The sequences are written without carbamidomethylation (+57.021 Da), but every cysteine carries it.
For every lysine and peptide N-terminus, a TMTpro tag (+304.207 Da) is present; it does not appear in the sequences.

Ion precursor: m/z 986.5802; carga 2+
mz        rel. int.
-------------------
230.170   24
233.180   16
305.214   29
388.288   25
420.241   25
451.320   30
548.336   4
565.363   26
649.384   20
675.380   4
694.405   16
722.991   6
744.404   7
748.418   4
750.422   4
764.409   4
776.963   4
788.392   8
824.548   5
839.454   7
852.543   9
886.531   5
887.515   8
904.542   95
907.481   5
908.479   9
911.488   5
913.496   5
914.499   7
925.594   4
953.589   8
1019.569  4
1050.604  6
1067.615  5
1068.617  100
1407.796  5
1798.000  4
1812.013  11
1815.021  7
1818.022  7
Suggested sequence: DKTDPLENK
P(correct): 0.99
Mods: only the fixed ones
Bonds covered: 7 of 8
Source protein: Calcium/calmodulin-dependent protein kinase type IV (Camk4, P13234)
Location: 363-371
Species: Rattus norvegicus
Ions assigned: 1068.617 (b4); 904.542 (y5); 451.320 (y1); 305.214 (whole tag); 565.363 (y2); 420.241 (b1); 649.384 (int KTD); 694.405 (y3); 852.543 (b2); 887.515 (y5-17); 953.589 (b3); 1050.604 (b4-18); 886.531 (y5-18); 824.548 (a2); 1407.796 (b7); 1019.569 (y6); 925.594 (a3); 548.336 (y2-17); 776.963 (y8^2+)

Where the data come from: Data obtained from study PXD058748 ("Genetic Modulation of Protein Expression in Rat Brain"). Sample species: Rattus norvegicus. Sample details: material: whole brain. Proteolysis: trypsin. Spectra from Orbitrap Fusion, fragmentation method HCD.